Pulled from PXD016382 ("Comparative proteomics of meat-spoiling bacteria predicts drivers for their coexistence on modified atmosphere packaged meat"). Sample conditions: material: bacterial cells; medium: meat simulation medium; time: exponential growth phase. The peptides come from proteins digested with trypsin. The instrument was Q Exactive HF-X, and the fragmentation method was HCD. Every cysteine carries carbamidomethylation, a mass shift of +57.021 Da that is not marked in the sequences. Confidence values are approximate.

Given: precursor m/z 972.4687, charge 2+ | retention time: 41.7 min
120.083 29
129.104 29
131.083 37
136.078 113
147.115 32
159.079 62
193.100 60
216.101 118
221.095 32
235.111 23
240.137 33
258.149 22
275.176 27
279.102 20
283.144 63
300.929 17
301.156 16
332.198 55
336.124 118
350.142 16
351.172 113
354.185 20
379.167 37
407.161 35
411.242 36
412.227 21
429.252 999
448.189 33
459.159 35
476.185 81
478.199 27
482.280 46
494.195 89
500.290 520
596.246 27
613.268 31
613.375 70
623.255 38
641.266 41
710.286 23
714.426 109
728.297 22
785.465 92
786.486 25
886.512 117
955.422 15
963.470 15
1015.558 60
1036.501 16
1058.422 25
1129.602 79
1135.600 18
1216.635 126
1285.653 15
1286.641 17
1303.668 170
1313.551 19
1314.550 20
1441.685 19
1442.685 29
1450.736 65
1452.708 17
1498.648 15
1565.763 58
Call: SAGYDFSSNETATIAPGQK (secure, 99%)
Mods: none
Molecular formula: C83H126N22O32
Calculated mass: 1942.8908 Da
Precursor error: +16.5 ppm
Intensity explained: 92%
Bonds covered: 17 of 18
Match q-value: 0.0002
Species: Brochothrix thermosphacta
Neutral mass: 1942.923 Da
Order not shown by the fragments: S1-A2
Assignments: 429.252: y4, 500.290: y5, 1303.668: y13, 1216.635: y12, 216.101: b3, 336.124: internal GYD, 886.512: y9, 351.172: a4, 136.078: immonium Y, 714.426: y7, 785.465: y8, 494.195: b5, 476.185: b5-H2O, 1129.602: y11, 613.375: y6, 1450.736: y14, 283.144: internal PGQ, 159.079: b2, 193.100: internal GY-CO, 1015.558: y10, 1565.763: y15, 332.198: y3, 641.266: b6, 623.255: b6-H2O, 379.167: b4, 131.083: a2, 411.242: y4-H2O, 407.161: internal AGYD, 221.095: internal GY, 147.115: y1, 613.268: a6, 129.104: y1-H2O, 120.083: immonium F, 275.176: y2, 1058.422: b10, 235.111: internal FS, 710.286: b7-H2O, 728.297: b7, 258.149: y2-NH3, 412.227: y4-NH3, 1314.550: b13-H2O isotope, 279.102: internal YD, 354.185: internal APGQ, 1313.551: b13-H2O, 1286.641: y13-NH3, 350.142: internal DFS, 1498.648: b15-NH3, 963.470: precursor-H2O++, 1285.653: y13-H2O